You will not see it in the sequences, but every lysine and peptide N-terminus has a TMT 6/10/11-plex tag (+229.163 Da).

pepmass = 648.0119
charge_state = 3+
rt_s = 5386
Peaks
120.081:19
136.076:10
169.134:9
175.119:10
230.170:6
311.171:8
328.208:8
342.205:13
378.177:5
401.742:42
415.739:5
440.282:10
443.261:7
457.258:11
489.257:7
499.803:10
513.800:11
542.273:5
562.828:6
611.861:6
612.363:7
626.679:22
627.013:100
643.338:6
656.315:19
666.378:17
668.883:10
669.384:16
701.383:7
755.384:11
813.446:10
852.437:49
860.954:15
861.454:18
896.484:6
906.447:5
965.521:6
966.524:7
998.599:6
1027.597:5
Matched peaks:
852.437  y7
626.679  parent-CH4SO+++
656.315  y5
120.081  F immonium
666.378  b4-NH3
342.205  b4++
755.384  y6
440.282  b2-NH3
175.119  y1
136.076  Y immonium
813.446  b5-NH3
311.171  int. PVN
489.257  b6++
966.524  y8 M+1
965.521  y8
230.170  cleaved tag
415.739  b5++
542.273  y4
378.177  y3-NH3
Match: ARPEFM(ox)LPVNFYGR
Certainty: 0.99
Next best: none
Formula: C87[13C]4H137N22[15N]O22S; Backbone bonds with an ion: 8 of 13; Source protein: Glycogen phosphorylase (Glyp, Q9XTL9); Protein's organism: Drosophila melanogaster; Measured neutral mass: 1941.014 Da; Order not fixed by the main ion series: A1-E4, F11-G13

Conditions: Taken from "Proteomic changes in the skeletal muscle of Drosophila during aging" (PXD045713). Organism(s): Drosophila melanogaster. Recorded for this sample: run type: fraction series; strain: w1118; material: thorax (skeletal muscle), male; mixed conditions: age 1 week and 8 weeks; fraction: 9. Protein digestion was performed with trypsin. The instrument in this experiment was Orbitrap Fusion; ions were fragmented by HCD.